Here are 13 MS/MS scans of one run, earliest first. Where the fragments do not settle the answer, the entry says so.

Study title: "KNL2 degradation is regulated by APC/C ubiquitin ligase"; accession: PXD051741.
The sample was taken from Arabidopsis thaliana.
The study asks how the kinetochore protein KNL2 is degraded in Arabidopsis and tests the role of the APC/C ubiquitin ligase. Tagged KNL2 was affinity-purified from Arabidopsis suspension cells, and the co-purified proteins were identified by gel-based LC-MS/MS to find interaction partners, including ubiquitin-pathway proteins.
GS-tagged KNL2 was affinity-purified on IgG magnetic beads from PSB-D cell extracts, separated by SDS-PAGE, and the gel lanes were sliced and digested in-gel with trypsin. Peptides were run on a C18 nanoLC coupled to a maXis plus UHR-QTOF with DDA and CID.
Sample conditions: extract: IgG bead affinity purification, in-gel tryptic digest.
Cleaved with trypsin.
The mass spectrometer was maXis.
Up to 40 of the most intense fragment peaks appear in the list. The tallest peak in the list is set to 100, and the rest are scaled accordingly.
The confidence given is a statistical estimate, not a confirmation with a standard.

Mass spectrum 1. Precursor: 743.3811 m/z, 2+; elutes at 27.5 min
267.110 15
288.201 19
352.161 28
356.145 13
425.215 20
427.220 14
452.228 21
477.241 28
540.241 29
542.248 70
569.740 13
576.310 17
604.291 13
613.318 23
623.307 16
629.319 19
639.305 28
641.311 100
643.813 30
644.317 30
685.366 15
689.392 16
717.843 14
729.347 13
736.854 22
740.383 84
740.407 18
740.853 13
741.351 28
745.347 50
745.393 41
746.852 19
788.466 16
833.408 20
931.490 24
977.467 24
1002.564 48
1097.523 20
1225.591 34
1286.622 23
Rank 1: AKPEEVDSVGADLR
Probability correct: 0.60
Close rivals: none
Ion assignments:
267.110 15 unassigned
288.201 19 y2
352.161 28 unassigned
356.145 13 unassigned
425.215 20 unassigned
427.220 14 unassigned
452.228 21 unassigned
477.241 28 unassigned
540.241 29 unassigned
542.248 70 unassigned
569.740 13 unassigned
576.310 17 unassigned
604.291 13 unassigned
613.318 23 unassigned
623.307 16 unassigned
629.319 19 unassigned
639.305 28 unassigned
641.311 100 unassigned
643.813 30 y12^2
644.317 30 y12^2 13C
685.366 15 unassigned
689.392 16 unassigned
717.843 14 unassigned
729.347 13 unassigned
736.854 22 unassigned
740.383 84 unassigned
740.407 18 unassigned
740.853 13 unassigned
741.351 28 unassigned
745.347 50 unassigned
745.393 41 unassigned
746.852 19 unassigned
788.466 16 unassigned
833.408 20 unassigned
931.490 24 y9
977.467 24 unassigned
1002.564 48 unassigned
1097.523 20 unassigned
1225.591 34 unassigned
1286.622 23 y12

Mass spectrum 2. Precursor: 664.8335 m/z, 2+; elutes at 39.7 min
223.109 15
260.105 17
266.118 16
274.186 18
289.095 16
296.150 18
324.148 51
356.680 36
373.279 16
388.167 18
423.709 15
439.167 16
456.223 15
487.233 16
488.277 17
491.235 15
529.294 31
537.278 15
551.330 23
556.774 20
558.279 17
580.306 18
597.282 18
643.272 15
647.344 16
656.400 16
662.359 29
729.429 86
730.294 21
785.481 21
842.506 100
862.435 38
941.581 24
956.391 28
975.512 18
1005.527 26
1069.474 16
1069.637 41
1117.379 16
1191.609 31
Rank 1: HWDFSGPELLK
Probability correct: 0.99
Close rivals: none
Error: -2.7 ppm
Bond coverage: 7 of 10
Ion assignments:
223.109 15 unassigned
260.105 17 unassigned
266.118 16 unassigned
274.186 18 unassigned
289.095 16 unassigned
296.150 18 a2
324.148 51 b2
356.680 36 unassigned
373.279 16 y3
388.167 18 unassigned
423.709 15 unassigned
439.167 16 b3
456.223 15 unassigned
487.233 16 unassigned
488.277 17 unassigned
491.235 15 unassigned
529.294 31 unassigned
537.278 15 unassigned
551.330 23 unassigned
556.774 20 unassigned
558.279 17 unassigned
580.306 18 unassigned
597.282 18 unassigned
643.272 15 unassigned
647.344 16 unassigned
656.400 16 y6
662.359 29 unassigned
729.429 86 unassigned
730.294 21 b6
785.481 21 unassigned
842.506 100 unassigned
862.435 38 unassigned
941.581 24 unassigned
956.391 28 b8
975.512 18 unassigned
1005.527 26 y9
1069.474 16 b9
1069.637 41 unassigned
1117.379 16 unassigned
1191.609 31 y10

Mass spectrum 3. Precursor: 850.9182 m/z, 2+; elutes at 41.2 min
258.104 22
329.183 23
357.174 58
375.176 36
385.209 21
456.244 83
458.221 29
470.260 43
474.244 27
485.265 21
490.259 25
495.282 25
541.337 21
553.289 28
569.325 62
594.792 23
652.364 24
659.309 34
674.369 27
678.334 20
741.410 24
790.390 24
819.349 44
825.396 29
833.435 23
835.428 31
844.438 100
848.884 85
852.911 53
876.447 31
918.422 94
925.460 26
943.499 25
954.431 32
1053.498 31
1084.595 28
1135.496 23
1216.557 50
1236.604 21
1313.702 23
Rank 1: KLQDYVEFMGSEVR
Probability correct: 0.90
Close rivals: none
Error: -1.2 ppm
Bond coverage: 6 of 13
Ion assignments:
258.104 22 unassigned
329.183 23 unassigned
357.174 58 unassigned
375.176 36 unassigned
385.209 21 unassigned
456.244 83 unassigned
458.221 29 unassigned
470.260 43 unassigned
474.244 27 unassigned
485.265 21 b4
490.259 25 y4
495.282 25 unassigned
541.337 21 unassigned
553.289 28 unassigned
569.325 62 unassigned
594.792 23 unassigned
652.364 24 unassigned
659.309 34 unassigned
674.369 27 unassigned
678.334 20 y6
741.410 24 unassigned
790.390 24 unassigned
819.349 44 unassigned
825.396 29 y7
833.435 23 unassigned
835.428 31 unassigned
844.438 100 unassigned
848.884 85 unassigned
852.911 53 unassigned
876.447 31 b7
918.422 94 unassigned
925.460 26 unassigned
943.499 25 unassigned
954.431 32 y8
1053.498 31 y9
1084.595 28 unassigned
1135.496 23 unassigned
1216.557 50 y10
1236.604 21 unassigned
1313.702 23 unassigned

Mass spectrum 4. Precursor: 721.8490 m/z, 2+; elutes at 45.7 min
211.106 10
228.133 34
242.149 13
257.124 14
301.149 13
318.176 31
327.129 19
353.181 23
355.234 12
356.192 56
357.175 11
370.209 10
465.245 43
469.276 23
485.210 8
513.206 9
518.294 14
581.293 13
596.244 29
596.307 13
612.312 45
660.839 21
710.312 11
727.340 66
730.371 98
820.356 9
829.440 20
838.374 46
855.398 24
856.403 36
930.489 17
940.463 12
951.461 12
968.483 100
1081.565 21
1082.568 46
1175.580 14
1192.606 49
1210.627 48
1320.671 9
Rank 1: [Gln->pyro-Glu]-QSQWTVPDTELR
Probability correct: 0.90
Close rivals: none
Error: -0.2 ppm
Bond coverage: 5 of 11
Ion assignments:
211.106 10 unassigned
228.133 34 unassigned
242.149 13 unassigned
257.124 14 unassigned
301.149 13 unassigned
318.176 31 unassigned
327.129 19 b3
353.181 23 unassigned
355.234 12 unassigned
356.192 56 unassigned
357.175 11 y6-NH3^2
370.209 10 unassigned
465.245 43 unassigned
469.276 23 unassigned
485.210 8 a4
513.206 9 b4
518.294 14 y4
581.293 13 unassigned
596.244 29 b5-H2O
596.307 13 unassigned
612.312 45 unassigned
660.839 21 unassigned
710.312 11 unassigned
727.340 66 unassigned
730.371 98 y6
820.356 9 unassigned
829.440 20 y7
838.374 46 unassigned
855.398 24 unassigned
856.403 36 unassigned
930.489 17 y8
940.463 12 unassigned
951.461 12 unassigned
968.483 100 unassigned
1081.565 21 unassigned
1082.568 46 unassigned
1175.580 14 unassigned
1192.606 49 unassigned
1210.627 48 unassigned
1320.671 9 unassigned

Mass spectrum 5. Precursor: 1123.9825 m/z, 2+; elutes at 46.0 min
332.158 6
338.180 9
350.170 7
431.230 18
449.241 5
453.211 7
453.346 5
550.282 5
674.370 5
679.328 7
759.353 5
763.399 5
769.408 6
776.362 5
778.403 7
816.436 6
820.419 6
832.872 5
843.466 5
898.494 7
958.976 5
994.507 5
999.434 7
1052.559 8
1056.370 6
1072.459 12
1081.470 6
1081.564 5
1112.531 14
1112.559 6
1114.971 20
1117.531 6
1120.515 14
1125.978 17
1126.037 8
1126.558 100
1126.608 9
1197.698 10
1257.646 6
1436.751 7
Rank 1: QLSTGYLEDALDEDDEDYR
Probability correct: 0.60
Close rivals: none
Ion assignments:
332.158 6 unassigned
338.180 9 y2
350.170 7 unassigned
431.230 18 unassigned
449.241 5 unassigned
453.211 7 y3
453.346 5 unassigned
550.282 5 unassigned
674.370 5 unassigned
679.328 7 unassigned
759.353 5 unassigned
763.399 5 b7
769.408 6 unassigned
776.362 5 unassigned
778.403 7 unassigned
816.436 6 unassigned
820.419 6 unassigned
832.872 5 unassigned
843.466 5 unassigned
898.494 7 unassigned
958.976 5 unassigned
994.507 5 unassigned
999.434 7 unassigned
1052.559 8 unassigned
1056.370 6 y8
1072.459 12 unassigned
1081.470 6 unassigned
1081.564 5 unassigned
1112.531 14 unassigned
1112.559 6 unassigned
1114.971 20 prec-H2O^2
1117.531 6 unassigned
1120.515 14 unassigned
1125.978 17 unassigned
1126.037 8 unassigned
1126.558 100 unassigned
1126.608 9 unassigned
1197.698 10 unassigned
1257.646 6 unassigned
1436.751 7 unassigned

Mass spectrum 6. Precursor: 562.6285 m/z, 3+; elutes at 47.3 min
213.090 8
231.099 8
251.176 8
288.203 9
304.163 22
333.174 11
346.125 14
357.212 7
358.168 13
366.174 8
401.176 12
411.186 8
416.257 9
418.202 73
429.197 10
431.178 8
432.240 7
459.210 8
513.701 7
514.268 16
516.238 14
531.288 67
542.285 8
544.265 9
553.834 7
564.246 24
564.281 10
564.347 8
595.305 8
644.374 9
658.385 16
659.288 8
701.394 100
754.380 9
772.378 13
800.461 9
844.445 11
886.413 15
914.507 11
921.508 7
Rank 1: TEDLAELNVGLLGGER
Probability correct: 0.99
Close rivals: none
Error: +0.3 ppm
Bond coverage: 11 of 15
Ion assignments:
213.090 8 b2-H2O
231.099 8 b2
251.176 8 unassigned
288.203 9 unassigned
304.163 22 y2
333.174 11 unassigned
346.125 14 b3
357.212 7 unassigned
358.168 13 unassigned
366.174 8 unassigned
401.176 12 y4-NH3
411.186 8 unassigned
416.257 9 unassigned
418.202 73 y4
429.197 10 int EDLA
431.178 8 unassigned
432.240 7 unassigned
459.210 8 b4
513.701 7 unassigned
514.268 16 y5-NH3
516.238 14 unassigned
531.288 67 y5
542.285 8 unassigned
544.265 9 unassigned
553.834 7 unassigned
564.246 24 unassigned
564.281 10 unassigned
564.347 8 unassigned
595.305 8 unassigned
644.374 9 y6
658.385 16 unassigned
659.288 8 b6
701.394 100 y7
754.380 9 unassigned
772.378 13 b7
800.461 9 y8
844.445 11 unassigned
886.413 15 b8
914.507 11 y9
921.508 7 unassigned

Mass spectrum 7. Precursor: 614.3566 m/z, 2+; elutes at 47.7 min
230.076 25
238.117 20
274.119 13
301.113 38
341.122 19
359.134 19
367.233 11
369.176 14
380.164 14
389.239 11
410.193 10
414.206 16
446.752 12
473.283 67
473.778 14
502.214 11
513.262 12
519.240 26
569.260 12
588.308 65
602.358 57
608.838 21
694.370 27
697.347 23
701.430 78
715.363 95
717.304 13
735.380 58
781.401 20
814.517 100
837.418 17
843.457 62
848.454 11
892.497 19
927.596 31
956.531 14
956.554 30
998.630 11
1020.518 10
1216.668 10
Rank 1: DNALLVLNSLR
Probability correct: 0.99
Close rivals: none
Error: +0.3 ppm
Bond coverage: 5 of 10
From protein: Pentatricopeptide repeat-containing protein At5g46580, chloroplastic (At5g46580, Q9LS25)
Ion assignments:
230.076 25 b2
238.117 20 unassigned
274.119 13 unassigned
301.113 38 b3
341.122 19 unassigned
359.134 19 unassigned
367.233 11 unassigned
369.176 14 unassigned
380.164 14 unassigned
389.239 11 unassigned
410.193 10 unassigned
414.206 16 unassigned
446.752 12 unassigned
473.283 67 unassigned
473.778 14 unassigned
502.214 11 unassigned
513.262 12 unassigned
519.240 26 unassigned
569.260 12 unassigned
588.308 65 unassigned
602.358 57 y5
608.838 21 unassigned
694.370 27 unassigned
697.347 23 unassigned
701.430 78 y6
715.363 95 unassigned
717.304 13 unassigned
735.380 58 unassigned
781.401 20 unassigned
814.517 100 y7
837.418 17 unassigned
843.457 62 unassigned
848.454 11 unassigned
892.497 19 unassigned
927.596 31 y8
956.531 14 unassigned
956.554 30 unassigned
998.630 11 y9
1020.518 10 unassigned
1216.668 10 unassigned

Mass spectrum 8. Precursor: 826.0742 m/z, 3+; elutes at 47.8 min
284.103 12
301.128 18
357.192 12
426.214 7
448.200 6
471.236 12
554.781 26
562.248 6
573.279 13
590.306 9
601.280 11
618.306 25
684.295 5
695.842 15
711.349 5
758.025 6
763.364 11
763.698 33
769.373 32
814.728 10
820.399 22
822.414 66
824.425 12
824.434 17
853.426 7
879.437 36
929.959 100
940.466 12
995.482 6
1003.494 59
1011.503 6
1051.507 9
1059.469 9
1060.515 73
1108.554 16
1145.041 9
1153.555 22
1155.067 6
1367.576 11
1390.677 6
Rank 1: GIWNFTNPGVVSHNEILEMYR
Probability correct: 0.90
Close rivals: none
Error: +0.1 ppm
Bond coverage: 9 of 20
From protein: Trifunctional UDP-glucose 4,6-dehydratase/UDP-4-keto-6-deoxy-D-glucose 3,5-epimerase/UDP-4-keto-L-rhamnose-reductase RHM1 (RHM1, Q9SYM5)
Ion assignments:
284.103 12 unassigned
301.128 18 int WN
357.192 12 b3
426.214 7 unassigned
448.200 6 int WNF
471.236 12 b4
554.781 26 unassigned
562.248 6 unassigned
573.279 13 unassigned
590.306 9 a5
601.280 11 b5-NH3
618.306 25 b5
684.295 5 unassigned
695.842 15 y11^2
711.349 5 y5
758.025 6 unassigned
763.364 11 unassigned
763.698 33 unassigned
769.373 32 y19^3
814.728 10 unassigned
820.399 22 prec-NH3^3
822.414 66 y14^2
824.425 12 unassigned
824.434 17 y6
853.426 7 unassigned
879.437 36 y15^2
929.959 100 y16^2
940.466 12 unassigned
995.482 6 unassigned
1003.494 59 y17^2
1011.503 6 unassigned
1051.507 9 y18-H2O^2
1059.469 9 unassigned
1060.515 73 y18^2
1108.554 16 unassigned
1145.041 9 y19-NH3^2
1153.555 22 y19^2
1155.067 6 unassigned
1367.576 11 unassigned
1390.677 6 y11
Further peaks fit a co-eluting peptide: EIAEEHELDWDPASTETDLFK (3+), giving y7 853.43, y8 940.47, y9 1011.50, y10 1108.55, b11 1367.58

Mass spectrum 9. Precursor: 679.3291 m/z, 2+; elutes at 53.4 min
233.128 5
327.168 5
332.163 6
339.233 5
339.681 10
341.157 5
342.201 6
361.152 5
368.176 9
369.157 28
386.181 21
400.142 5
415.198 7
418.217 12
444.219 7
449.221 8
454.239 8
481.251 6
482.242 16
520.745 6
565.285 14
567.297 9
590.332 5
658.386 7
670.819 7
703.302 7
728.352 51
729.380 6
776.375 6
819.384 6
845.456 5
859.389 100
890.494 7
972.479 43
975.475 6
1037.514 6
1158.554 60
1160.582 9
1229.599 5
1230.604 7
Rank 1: QAWLMYFWGR
Probability correct: 0.99
Close rivals: none
Error: -0.1 ppm
Bond coverage: 7 of 9
Ion assignments:
233.128 5 unassigned
327.168 5 unassigned
332.163 6 unassigned
339.233 5 unassigned
339.681 10 unassigned
341.157 5 unassigned
342.201 6 unassigned
361.152 5 unassigned
368.176 9 b3-H2O
369.157 28 b3-NH3
386.181 21 b3
400.142 5 unassigned
415.198 7 unassigned
418.217 12 y3
444.219 7 unassigned
449.221 8 unassigned
454.239 8 unassigned
481.251 6 b4-H2O
482.242 16 b4-NH3
520.745 6 unassigned
565.285 14 y4
567.297 9 unassigned
590.332 5 unassigned
658.386 7 unassigned
670.819 7 prec-NH3^2
703.302 7 unassigned
728.352 51 y5
729.380 6 unassigned
776.375 6 unassigned
819.384 6 unassigned
845.456 5 unassigned
859.389 100 y6
890.494 7 unassigned
972.479 43 y7
975.475 6 unassigned
1037.514 6 unassigned
1158.554 60 y8
1160.582 9 unassigned
1229.599 5 y9
1230.604 7 y9 13C

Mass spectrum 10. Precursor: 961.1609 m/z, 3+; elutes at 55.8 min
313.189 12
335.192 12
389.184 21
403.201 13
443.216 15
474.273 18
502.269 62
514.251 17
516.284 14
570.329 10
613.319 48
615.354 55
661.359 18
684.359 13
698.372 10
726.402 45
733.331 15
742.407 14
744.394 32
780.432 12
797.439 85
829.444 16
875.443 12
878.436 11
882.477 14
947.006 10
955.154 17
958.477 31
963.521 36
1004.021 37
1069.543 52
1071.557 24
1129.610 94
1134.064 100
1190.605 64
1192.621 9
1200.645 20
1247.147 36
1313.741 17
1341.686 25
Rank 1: VTGMLLEMDQTEVLHLLESPEALNAK
Probability correct: 0.90
Close rivals: none
Error: -0.1 ppm
Bond coverage: 11 of 25
Ion assignments:
313.189 12 unassigned
335.192 12 unassigned
389.184 21 b4
403.201 13 int TGML
443.216 15 unassigned
474.273 18 a5
502.269 62 b5
514.251 17 unassigned
516.284 14 unassigned
570.329 10 unassigned
613.319 48 unassigned
615.354 55 b6
661.359 18 y12^2
684.359 13 unassigned
698.372 10 unassigned
726.402 45 unassigned
733.331 15 unassigned
742.407 14 y7
744.394 32 b7
780.432 12 unassigned
797.439 85 unassigned
829.444 16 y8
875.443 12 b8
878.436 11 unassigned
882.477 14 y16^2
947.006 10 unassigned
955.154 17 prec-H2O^3
958.477 31 y9
963.521 36 unassigned
1004.021 37 y18^2
1069.543 52 y19^2
1071.557 24 y10
1129.610 94 unassigned
1134.064 100 y20^2
1190.605 64 y21^2
1192.621 9 unassigned
1200.645 20 unassigned
1247.147 36 y22^2
1313.741 17 unassigned
1341.686 25 unassigned

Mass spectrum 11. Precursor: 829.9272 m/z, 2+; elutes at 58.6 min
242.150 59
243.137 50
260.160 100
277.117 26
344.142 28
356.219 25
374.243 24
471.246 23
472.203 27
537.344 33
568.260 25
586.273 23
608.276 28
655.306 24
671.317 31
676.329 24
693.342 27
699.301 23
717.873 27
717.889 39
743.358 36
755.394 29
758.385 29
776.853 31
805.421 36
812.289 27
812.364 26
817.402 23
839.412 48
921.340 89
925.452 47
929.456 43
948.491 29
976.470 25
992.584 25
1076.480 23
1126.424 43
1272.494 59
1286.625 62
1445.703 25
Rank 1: LLTANDDLSLDDLQI
Probability correct: 0.60
Close rivals: none
Ion assignments:
242.150 59 y2-H2O
243.137 50 y2-NH3
260.160 100 y2
277.117 26 unassigned
344.142 28 int DDL
356.219 25 y3-NH3
374.243 24 unassigned
471.246 23 y4-NH3
472.203 27 int DDLQ
537.344 33 unassigned
568.260 25 unassigned
586.273 23 y5-NH3
608.276 28 unassigned
655.306 24 unassigned
671.317 31 unassigned
676.329 24 unassigned
693.342 27 unassigned
699.301 23 unassigned
717.873 27 unassigned
717.889 39 unassigned
743.358 36 b7
755.394 29 unassigned
758.385 29 unassigned
776.853 31 unassigned
805.421 36 unassigned
812.289 27 unassigned
812.364 26 unassigned
817.402 23 unassigned
839.412 48 b8-NH3
921.340 89 unassigned
925.452 47 b9-H2O
929.456 43 unassigned
948.491 29 unassigned
976.470 25 unassigned
992.584 25 unassigned
1076.480 23 unassigned
1126.424 43 unassigned
1272.494 59 unassigned
1286.625 62 b12
1445.703 25 unassigned

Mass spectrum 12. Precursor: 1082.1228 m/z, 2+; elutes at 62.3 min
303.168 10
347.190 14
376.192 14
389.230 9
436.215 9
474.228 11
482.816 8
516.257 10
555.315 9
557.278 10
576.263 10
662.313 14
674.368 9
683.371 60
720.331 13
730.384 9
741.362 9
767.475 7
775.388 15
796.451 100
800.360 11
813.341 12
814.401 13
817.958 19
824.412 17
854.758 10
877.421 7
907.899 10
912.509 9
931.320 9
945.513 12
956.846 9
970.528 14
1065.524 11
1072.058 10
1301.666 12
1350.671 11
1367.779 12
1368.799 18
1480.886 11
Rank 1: VAIAEAGAIPLLVGLLSTPDSR
Probability correct: 0.90
Close rivals: none
Error: -0.0 ppm
Bond coverage: 7 of 21
Ion assignments:
303.168 10 unassigned
347.190 14 unassigned
376.192 14 unassigned
389.230 9 unassigned
436.215 9 unassigned
474.228 11 y4
482.816 8 unassigned
516.257 10 unassigned
555.315 9 b6
557.278 10 y5-H2O
576.263 10 unassigned
662.313 14 y6
674.368 9 unassigned
683.371 60 b8
720.331 13 unassigned
730.384 9 unassigned
741.362 9 unassigned
767.475 7 unassigned
775.388 15 y7
796.451 100 b9
800.360 11 unassigned
813.341 12 unassigned
814.401 13 unassigned
817.958 19 unassigned
824.412 17 unassigned
854.758 10 unassigned
877.421 7 unassigned
907.899 10 unassigned
912.509 9 unassigned
931.320 9 unassigned
945.513 12 y9
956.846 9 unassigned
970.528 14 unassigned
1065.524 11 unassigned
1072.058 10 unassigned
1301.666 12 unassigned
1350.671 11 unassigned
1367.779 12 y13
1368.799 18 unassigned
1480.886 11 y14

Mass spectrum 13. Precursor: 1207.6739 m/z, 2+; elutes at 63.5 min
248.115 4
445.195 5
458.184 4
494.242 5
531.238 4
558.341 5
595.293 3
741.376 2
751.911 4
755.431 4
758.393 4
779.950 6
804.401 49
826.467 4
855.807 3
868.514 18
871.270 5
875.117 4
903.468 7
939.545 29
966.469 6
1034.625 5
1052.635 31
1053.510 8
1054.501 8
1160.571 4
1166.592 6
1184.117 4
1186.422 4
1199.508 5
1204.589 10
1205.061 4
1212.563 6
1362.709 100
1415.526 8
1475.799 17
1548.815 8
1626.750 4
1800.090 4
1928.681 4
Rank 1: SEALLQLLALPVISPSAIEYMR
Probability correct: 0.90
Close rivals: none
Error: +1.7 ppm
Bond coverage: 7 of 21
Ion assignments:
248.115 4 unassigned
445.195 5 unassigned
458.184 4 unassigned
494.242 5 unassigned
531.238 4 unassigned
558.341 5 unassigned
595.293 3 unassigned
741.376 2 unassigned
751.911 4 unassigned
755.431 4 b7
758.393 4 unassigned
779.950 6 unassigned
804.401 49 unassigned
826.467 4 unassigned
855.807 3 unassigned
868.514 18 b8
871.270 5 unassigned
875.117 4 unassigned
903.468 7 unassigned
939.545 29 b9
966.469 6 y8
1034.625 5 b10-H2O
1052.635 31 b10
1053.510 8 y9
1054.501 8 unassigned
1160.571 4 unassigned
1166.592 6 y10
1184.117 4 unassigned
1186.422 4 unassigned
1199.508 5 unassigned
1204.589 10 unassigned
1205.061 4 unassigned
1212.563 6 unassigned
1362.709 100 y12
1415.526 8 unassigned
1475.799 17 y13
1548.815 8 unassigned
1626.750 4 unassigned
1800.090 4 unassigned
1928.681 4 unassigned